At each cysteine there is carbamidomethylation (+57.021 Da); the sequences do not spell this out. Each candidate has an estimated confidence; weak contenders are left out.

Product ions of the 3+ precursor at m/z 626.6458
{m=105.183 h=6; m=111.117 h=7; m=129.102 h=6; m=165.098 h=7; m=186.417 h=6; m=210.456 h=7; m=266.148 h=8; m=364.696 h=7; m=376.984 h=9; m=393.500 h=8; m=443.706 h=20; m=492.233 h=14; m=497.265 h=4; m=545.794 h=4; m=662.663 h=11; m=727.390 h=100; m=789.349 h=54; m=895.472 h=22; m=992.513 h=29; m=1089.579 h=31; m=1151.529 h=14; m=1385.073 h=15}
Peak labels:
727.390	y7
895.472	y9
992.513	y10
1089.579	y11
789.349	b7
443.706	b8^2+
492.233	b9^2+
1151.529	b11
266.148	PPA internal
Rank 1: FRPGDSEPPPAPGAQRAQ (possible)

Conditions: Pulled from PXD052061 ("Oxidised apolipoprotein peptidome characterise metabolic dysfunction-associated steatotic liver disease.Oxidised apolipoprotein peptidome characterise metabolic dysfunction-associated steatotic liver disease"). Sample organism: Homo sapiens. Conditions of this sample: material: serum. Which protease was used? None; the peptides were measured undigested. Instrument for these spectra: Q Exactive.